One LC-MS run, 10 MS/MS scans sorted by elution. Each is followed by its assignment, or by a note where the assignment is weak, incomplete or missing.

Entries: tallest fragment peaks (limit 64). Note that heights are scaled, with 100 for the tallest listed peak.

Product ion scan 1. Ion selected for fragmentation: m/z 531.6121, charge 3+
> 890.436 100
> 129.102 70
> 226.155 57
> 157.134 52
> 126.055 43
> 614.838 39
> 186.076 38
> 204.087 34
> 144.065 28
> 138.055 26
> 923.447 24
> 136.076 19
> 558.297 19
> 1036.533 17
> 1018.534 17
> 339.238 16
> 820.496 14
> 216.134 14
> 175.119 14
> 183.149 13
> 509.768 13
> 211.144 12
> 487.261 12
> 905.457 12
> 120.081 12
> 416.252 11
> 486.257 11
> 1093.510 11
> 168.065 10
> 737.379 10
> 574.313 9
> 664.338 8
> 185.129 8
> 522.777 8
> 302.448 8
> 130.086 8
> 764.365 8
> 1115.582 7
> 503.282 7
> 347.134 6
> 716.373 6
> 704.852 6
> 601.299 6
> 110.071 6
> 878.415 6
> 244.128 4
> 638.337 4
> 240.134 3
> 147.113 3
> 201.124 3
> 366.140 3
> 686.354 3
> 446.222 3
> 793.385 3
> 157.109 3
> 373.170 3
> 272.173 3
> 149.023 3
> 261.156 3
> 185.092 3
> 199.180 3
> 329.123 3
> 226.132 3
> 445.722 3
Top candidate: AIN(deam)EKLGQ(deam)YASPTAK, 0.95
Monoisotopic mass: 1591.8094 Da
Bond coverage: 7 of 14
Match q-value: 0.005
Assignments: 147.113 y1, 416.252 y4, 503.282 y5, 737.379 y7, 923.447 y9, 1036.533 y10, 704.852 y13++, 185.129 b2, 129.102 y1-H2O, 130.086 y1-NH3, 201.124 y2-NH3, 486.257 y5-NH3, 509.768 y10-H2O++, 638.337 y12-H2O++, 157.134 a2, 373.170 internal-N(deam)EK, 136.076 imm Y

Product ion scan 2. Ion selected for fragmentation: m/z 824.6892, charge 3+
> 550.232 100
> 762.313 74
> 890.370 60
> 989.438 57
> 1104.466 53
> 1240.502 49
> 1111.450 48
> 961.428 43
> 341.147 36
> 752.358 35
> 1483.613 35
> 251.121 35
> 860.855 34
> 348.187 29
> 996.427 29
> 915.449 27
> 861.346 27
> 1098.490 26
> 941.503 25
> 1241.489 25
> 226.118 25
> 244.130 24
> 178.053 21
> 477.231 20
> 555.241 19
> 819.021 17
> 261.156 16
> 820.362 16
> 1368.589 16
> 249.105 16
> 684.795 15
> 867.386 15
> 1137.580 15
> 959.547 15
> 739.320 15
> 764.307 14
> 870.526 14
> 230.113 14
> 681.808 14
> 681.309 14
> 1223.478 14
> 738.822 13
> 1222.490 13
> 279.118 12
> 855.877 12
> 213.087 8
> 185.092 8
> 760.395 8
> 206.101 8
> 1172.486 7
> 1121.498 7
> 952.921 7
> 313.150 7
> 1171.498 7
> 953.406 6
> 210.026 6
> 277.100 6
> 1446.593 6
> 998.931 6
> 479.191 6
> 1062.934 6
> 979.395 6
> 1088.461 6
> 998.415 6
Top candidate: M(ox)FTTAPD(-h2o)QVDKEDEDFQESNK, 0.70 or M(ox)FT(-h2o)TAPDQVDKEDEDFQESNK, 0.05 or M(ox)FTT(-h2o)APDQVDKEDEDFQESNK, 0.05
The fragments leave the site open.
Assignments (first sequence): 261.156 y2, 348.187 y3, 477.231 y4, 752.358 y6, 867.386 y7, 996.427 y8, 1111.450 y9, 1240.502 y10, 1368.589 y11, 684.795 y11++, 1483.613 y12, 855.877 y14++, 952.921 y16++, 762.313 b7, 890.370 b8, 989.438 b9, 1104.466 b10, 681.309 b12++, 738.822 b13++, 860.855 b15++, 998.415 b17++, 1062.934 b18++, 244.130 y2-NH3, 230.113 y4-H2O++, 979.395 y8-NH3, 1222.490 y10-H2O, 1223.478 y10-NH3, 277.100 b2-H2O, 479.191 b4-H2O, 550.232 b5-H2O, 819.021 precursor-NH3+++, 681.808 b12++ isotope, 739.320 b13++ isotope

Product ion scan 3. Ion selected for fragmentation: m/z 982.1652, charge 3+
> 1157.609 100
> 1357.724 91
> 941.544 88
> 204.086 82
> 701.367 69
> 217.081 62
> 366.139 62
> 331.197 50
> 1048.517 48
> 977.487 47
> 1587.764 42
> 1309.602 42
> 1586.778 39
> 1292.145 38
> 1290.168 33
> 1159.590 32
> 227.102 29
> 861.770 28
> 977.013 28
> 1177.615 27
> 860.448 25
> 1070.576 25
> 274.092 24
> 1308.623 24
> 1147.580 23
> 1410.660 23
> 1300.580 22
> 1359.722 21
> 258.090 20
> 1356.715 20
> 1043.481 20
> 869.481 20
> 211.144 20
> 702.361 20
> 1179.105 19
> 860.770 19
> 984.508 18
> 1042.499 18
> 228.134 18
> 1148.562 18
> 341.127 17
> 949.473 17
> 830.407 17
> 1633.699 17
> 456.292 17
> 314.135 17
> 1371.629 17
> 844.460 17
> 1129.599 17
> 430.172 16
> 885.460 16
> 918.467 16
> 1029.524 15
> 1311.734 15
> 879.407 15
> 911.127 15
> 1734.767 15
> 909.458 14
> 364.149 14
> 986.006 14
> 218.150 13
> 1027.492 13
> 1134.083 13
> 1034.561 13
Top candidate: SVLRPSQFGGQPC(cam)TAPLVAFQ(deam)PC(cam)IPSK isolated at M+1, 0.85
Monoisotopic mass: 2942.4783 Da
Bond coverage: 9 of 26
Assignments: 331.197 y3, 701.367 y6, 830.407 y7, 977.487 y8, 1048.517 y9, 1147.580 y10, 1357.724 y12, 456.292 b4, 1157.609 b11, 1586.778 b15, 949.473 y17-NH3++

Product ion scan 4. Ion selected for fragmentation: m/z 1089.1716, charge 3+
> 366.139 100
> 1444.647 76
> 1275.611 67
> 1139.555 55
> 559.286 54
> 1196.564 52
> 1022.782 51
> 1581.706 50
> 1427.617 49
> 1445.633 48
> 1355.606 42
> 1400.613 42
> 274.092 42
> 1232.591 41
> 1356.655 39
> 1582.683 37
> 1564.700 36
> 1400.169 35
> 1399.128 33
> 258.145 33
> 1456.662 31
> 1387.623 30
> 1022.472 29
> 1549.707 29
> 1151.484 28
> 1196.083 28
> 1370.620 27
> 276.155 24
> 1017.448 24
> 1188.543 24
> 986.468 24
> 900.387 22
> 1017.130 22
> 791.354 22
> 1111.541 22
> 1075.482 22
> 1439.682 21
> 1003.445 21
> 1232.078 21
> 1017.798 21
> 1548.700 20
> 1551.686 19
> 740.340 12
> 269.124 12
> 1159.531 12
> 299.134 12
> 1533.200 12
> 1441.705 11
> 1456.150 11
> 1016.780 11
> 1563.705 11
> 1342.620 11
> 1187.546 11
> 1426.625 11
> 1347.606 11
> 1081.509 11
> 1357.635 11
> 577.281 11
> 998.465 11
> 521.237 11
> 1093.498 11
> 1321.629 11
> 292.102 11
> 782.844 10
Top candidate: unassigned

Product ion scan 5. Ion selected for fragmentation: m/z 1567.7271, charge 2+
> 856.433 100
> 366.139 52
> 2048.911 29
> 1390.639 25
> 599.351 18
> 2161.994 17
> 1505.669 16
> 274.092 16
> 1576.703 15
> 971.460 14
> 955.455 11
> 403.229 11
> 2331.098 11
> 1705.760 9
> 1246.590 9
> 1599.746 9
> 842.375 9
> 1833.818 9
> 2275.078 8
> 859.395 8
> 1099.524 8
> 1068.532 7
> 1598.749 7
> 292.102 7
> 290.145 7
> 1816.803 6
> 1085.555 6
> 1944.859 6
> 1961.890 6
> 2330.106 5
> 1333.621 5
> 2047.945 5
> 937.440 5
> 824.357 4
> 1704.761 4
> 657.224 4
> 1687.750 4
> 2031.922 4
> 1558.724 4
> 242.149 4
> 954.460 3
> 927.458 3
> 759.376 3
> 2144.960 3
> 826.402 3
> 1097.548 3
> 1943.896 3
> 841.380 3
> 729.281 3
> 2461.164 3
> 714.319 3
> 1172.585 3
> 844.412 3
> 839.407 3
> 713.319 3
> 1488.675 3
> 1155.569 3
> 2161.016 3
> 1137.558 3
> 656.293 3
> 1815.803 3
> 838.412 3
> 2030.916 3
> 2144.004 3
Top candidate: LQETSNWLLSQQQ(deam)ADGSFQDPC(cam)PVLDR isolated at M+1, 0.90
Monoisotopic mass: 3132.4458 Da
Bond coverage: 20 of 26
Assignments: 290.145 y2, 403.229 y3, 599.351 y5, 759.376 y6, 856.433 y7, 971.460 y8, 1099.524 y9, 1246.590 y10, 1333.621 y11, 1390.639 y12, 1505.669 y13, 1576.703 y14, 1705.760 y15, 1833.818 y16, 1961.890 y17, 2048.911 y18, 2161.994 y19, 2275.078 y20, 2461.164 y21, 242.149 b2, 859.395 b7, 1085.555 b9, 1172.585 b10, 838.412 y7-H2O, 839.407 y7-NH3, 1687.750 y15-H2O, 1815.803 y16-H2O, 1816.803 y16-NH3, 1944.859 y17-NH3, 2030.916 y18-H2O, 2144.004 y19-H2O, 656.293 b6-NH3, 841.380 b7-H2O, 842.375 b7-NH3, 954.460 b8-H2O, 955.455 b8-NH3, 1068.532 b9-NH3, 1155.569 b10-NH3, 2144.960 b19-H2O, 1558.724 precursor-NH3++, 2031.922 y18-H2O isotope

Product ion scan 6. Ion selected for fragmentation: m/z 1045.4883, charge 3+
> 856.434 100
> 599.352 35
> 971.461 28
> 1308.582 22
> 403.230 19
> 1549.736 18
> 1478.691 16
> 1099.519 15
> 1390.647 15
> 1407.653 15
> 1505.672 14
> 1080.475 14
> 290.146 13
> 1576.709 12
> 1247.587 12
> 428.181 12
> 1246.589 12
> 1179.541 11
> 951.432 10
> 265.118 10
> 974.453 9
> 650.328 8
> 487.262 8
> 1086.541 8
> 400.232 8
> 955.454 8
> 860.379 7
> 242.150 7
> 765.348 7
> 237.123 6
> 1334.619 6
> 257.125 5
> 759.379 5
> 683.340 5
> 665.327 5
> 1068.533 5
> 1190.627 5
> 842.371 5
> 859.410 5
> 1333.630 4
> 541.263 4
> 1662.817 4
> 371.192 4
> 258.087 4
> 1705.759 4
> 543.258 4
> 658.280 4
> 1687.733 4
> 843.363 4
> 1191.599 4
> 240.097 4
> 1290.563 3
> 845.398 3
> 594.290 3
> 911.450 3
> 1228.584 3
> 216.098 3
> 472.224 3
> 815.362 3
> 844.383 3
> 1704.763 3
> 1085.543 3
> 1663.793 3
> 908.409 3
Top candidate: LQETSN(deam)WLLSQQQADGSFQDPC(cam)PVLDR isolated at M+1, 0.85
Monoisotopic mass: 3132.4458 Da
Bond coverage: 17 of 26
Assignments: 290.146 y2, 403.230 y3, 599.352 y5, 759.379 y6, 856.434 y7, 971.461 y8, 1099.519 y9, 1246.589 y10, 1333.630 y11, 1390.647 y12, 1505.672 y13, 1576.709 y14, 1704.763 y15, 242.150 b2, 371.192 b3, 860.379 b7, 1086.541 b9, 1228.584 y10-H2O, 1687.733 y15-NH3, 908.409 y16-NH3++, 541.263 b5-H2O, 842.371 b7-H2O, 955.454 b8-H2O, 1068.533 b9-H2O, 216.098 internal-SQ, 257.125 internal-QQ, 1247.587 y10 isotope, 1705.759 y15 isotope

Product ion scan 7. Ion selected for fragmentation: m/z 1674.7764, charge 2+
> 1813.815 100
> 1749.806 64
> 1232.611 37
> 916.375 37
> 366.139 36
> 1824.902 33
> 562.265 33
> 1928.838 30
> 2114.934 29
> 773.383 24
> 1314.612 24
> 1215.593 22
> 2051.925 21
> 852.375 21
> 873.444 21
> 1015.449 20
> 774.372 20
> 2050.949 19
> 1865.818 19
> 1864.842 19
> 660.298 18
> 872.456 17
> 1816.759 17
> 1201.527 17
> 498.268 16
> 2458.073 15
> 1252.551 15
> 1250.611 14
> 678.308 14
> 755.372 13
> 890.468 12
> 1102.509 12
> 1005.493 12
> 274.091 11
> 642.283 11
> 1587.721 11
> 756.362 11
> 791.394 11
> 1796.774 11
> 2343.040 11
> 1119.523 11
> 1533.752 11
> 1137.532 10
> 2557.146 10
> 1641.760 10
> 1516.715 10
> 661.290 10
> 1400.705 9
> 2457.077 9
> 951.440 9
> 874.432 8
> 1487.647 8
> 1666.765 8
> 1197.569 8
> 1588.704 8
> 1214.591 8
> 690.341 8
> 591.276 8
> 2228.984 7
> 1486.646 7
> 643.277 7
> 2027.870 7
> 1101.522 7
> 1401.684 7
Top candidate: SLDFNTLVDNISVDPETGDLWVGC(cam)HPNGM(ox)K isolated at M+2, 0.95
Monoisotopic mass: 3345.5282 Da
Bond coverage: 16 of 29
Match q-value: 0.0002
Assignments: 562.265 y5, 916.375 y8, 1015.449 y9, 1201.527 y10, 1314.612 y11, 1486.646 y13, 1587.721 y14, 1813.815 y16, 1928.838 y17, 2027.870 y18, 2114.934 y19, 2457.077 y22, 678.308 b6, 791.394 b7, 890.468 b8, 1005.493 b9, 1119.523 b10, 1232.611 b11, 1533.752 b14, 498.268 y5-CH4SO, 852.375 y8-CH4SO, 1137.532 y10-CH4SO, 1250.611 y11-CH4SO, 1749.806 y16-CH4SO, 1796.774 y16-NH3, 1864.842 y17-CH4SO, 660.298 b6-H2O, 661.290 b6-NH3, 773.383 b7-H2O, 774.372 b7-NH3, 872.456 b8-H2O, 873.444 b8-NH3, 1101.522 b10-H2O, 1102.509 b10-NH3, 1214.591 b11-H2O, 1215.593 b11-NH3, 1400.705 b13-H2O, 1401.684 b13-NH3, 1516.715 b14-NH3, 1487.647 y13 isotope, 2458.073 y22 isotope

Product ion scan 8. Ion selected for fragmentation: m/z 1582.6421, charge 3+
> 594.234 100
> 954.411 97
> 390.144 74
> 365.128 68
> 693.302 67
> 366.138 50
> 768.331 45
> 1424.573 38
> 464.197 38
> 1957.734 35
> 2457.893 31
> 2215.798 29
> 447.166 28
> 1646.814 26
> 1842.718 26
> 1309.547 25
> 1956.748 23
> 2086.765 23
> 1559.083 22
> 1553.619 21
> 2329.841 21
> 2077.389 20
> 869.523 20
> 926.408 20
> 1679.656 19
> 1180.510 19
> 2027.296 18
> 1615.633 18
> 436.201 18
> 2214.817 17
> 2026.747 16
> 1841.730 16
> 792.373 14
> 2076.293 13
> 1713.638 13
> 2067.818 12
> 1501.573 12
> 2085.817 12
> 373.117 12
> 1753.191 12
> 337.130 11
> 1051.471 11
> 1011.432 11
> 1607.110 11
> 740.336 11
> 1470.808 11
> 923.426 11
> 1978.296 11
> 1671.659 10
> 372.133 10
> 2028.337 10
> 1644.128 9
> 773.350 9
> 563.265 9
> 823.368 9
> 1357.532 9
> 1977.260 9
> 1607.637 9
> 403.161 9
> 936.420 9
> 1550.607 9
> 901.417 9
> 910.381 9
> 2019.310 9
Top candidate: DTWVEHWPEEDEC(cam)Q(deam)DEENQKQC(cam)QDLGAFTESMVVFGC(cam)PN isolated at M+1, 0.90
Monoisotopic mass: 4743.9047 Da
Bond coverage: 28 of 38
Assignments: 390.144 y3, 447.166 y4, 594.234 y5, 693.302 y6, 792.373 y7, 923.426 y8, 403.161 b3, 768.331 b6, 954.411 b7, 1051.471 b8, 1180.510 b9, 1309.547 b10, 1424.573 b11, 1553.619 b12, 1713.638 b13, 1842.718 b14, 1957.734 b15, 2086.765 b16, 2215.798 b17, 2329.841 b18, 2457.893 b19, 1357.532 b21++, 1501.573 b23++, 1559.083 b24++, 1615.633 b25++, 1644.128 b26++, 1679.656 b27++, 1753.191 b28++, 1977.260 b32++, 372.133 y3-H2O, 373.117 y3-NH3, 1607.110 b25-NH3++, 2067.818 b34-NH3++, 740.336 a6, 365.128 internal-FGC(cam), 464.197 internal-VFGC(cam)

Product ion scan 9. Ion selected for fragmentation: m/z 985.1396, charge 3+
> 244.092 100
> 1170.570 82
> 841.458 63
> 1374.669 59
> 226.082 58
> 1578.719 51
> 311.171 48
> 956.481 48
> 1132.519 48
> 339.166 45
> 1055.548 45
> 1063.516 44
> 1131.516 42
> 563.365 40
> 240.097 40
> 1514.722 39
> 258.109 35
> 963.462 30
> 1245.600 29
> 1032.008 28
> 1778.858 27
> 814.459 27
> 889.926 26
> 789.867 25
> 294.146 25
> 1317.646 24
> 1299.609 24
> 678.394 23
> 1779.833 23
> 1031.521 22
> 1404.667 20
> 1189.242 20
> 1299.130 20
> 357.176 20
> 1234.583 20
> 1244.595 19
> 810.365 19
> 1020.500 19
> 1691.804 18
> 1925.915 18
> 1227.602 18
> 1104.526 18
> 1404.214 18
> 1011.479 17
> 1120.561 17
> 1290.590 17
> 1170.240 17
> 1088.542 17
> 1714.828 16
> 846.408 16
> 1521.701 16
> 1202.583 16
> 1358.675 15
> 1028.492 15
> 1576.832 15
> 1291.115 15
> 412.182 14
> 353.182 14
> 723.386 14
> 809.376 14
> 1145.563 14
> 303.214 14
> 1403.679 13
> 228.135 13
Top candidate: ENIQDNISLFSLGM(ox)GFDVDYDFLKR isolated at M+1, 0.75 or ENIQ(deam)DNISLFSLGM(ox)GFDVDYDFLKR, 0.10
Deamidation and a 13C precursor both add about 1 Da.
Assignments (first sequence): 303.214 y2, 563.365 y4, 678.394 y5, 841.458 y6, 956.481 y7, 1055.548 y8, 1170.570 y9, 1317.646 y10, 1521.701 y12, 789.867 y13++, 1691.804 y14, 846.408 y14++, 1778.858 y15, 889.926 y15++, 1925.915 y16, 963.462 y16++, 1063.516 y18++, 1234.583 y21++, 244.092 b2, 357.176 b3, 1514.722 y13-CH4SO, 1011.479 y17-NH3++, 1031.521 y18-CH4SO++, 1403.679 y24-NH3++, 226.082 b2-H2O, 339.166 b3-H2O, 809.376 b7-H2O, 810.365 b7-NH3, 228.135 internal-NI

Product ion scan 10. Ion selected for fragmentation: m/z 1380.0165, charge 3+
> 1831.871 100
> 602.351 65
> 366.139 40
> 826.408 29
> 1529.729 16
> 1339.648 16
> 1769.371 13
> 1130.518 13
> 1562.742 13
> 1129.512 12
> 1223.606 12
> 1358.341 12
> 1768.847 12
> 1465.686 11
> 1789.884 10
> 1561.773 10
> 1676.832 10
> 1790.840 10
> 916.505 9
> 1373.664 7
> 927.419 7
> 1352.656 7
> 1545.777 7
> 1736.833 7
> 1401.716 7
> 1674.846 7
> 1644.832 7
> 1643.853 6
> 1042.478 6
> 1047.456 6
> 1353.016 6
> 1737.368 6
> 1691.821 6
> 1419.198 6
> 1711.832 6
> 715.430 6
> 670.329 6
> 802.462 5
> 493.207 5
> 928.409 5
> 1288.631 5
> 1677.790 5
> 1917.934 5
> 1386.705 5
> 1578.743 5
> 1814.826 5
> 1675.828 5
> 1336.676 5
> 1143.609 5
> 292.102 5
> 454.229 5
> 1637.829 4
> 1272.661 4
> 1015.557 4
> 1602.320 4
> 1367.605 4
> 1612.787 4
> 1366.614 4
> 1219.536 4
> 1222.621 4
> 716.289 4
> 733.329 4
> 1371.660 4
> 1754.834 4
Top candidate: N(deam)NNEKDM(ox)ALTAFVLISLQEAKDIC(cam)EEQVNSLPGSITK isolated at M+1, 0.80
Assignments: 602.351 y6, 715.430 y7, 802.462 y8, 916.505 y9, 1272.661 y12, 1401.716 y13, 1561.773 y14, 1674.846 y15, 1789.884 y16, 1917.934 y17, 1223.606 y22++, 1336.676 y24++, 1545.777 y28++, 1602.320 y29++, 716.289 b6, 1047.456 b9, 1219.536 b11, 1366.614 b12, 1465.686 b13, 733.329 b13++, 1578.743 b14, 1691.821 b15, 1288.631 b23++, 1711.832 b30++, 1358.341 precursor-CH4SO+++, 1373.664 precursor-H2O+++

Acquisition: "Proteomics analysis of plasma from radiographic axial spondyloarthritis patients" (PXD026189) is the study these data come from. The sample originates from Homo sapiens. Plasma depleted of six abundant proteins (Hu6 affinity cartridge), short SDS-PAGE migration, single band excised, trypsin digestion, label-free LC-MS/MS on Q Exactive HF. The sample: material: depleted plasma; treatment: adalimumab; clinical group: axial spondyloarthritis, non-responder. Digested with trypsin. MS instrument: Q Exactive HF.